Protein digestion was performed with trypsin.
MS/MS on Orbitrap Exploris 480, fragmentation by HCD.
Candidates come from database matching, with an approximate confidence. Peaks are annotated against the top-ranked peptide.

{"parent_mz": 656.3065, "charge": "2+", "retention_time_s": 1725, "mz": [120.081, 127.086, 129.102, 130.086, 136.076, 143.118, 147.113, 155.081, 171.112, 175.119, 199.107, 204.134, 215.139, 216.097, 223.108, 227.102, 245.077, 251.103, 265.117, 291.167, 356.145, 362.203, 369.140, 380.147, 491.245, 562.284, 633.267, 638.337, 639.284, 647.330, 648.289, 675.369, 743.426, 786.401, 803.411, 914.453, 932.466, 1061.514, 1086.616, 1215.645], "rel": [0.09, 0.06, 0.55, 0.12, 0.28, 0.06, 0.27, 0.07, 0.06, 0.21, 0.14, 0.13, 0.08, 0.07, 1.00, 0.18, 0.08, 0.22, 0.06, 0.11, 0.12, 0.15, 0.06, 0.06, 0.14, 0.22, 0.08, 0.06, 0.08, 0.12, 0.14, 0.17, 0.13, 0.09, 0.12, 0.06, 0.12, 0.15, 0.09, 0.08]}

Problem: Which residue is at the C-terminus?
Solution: K (lysine).

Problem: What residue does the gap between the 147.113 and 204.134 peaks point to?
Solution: Taking the difference yields 57.021, in agreement with glycine (G), residue mass 57.021.

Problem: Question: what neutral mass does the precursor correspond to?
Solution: From (m/z − 1.00728) × 2 we get 1310.598 Da.

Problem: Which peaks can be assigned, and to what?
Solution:
129.102  y1-H2O
130.086  y1-NH3
136.076  immonium Y
147.113  y1
204.134  y2
216.097  internal-ASG
223.108  a2
251.103  b2
291.167  y3
362.203  y4
380.147  b3
491.245  y5
562.284  y6
675.369  y7
786.401  y8-NH3
914.453  y9-H2O
932.466  y9
1061.514  y10

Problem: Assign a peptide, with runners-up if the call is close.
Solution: SYEEQLAEASGK
Match probability: 99%
Runners-up: none

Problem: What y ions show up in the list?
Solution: y1, y2, y3, y4, y5, y6, y7, y9 and y10.

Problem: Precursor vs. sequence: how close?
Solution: The calculated m/z comes out at 656.3068, for an error of -0.4 ppm.

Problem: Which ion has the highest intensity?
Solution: m/z 223.108 is identified as a2, representing the first 2 residues (SY), charge 1+, minus CO.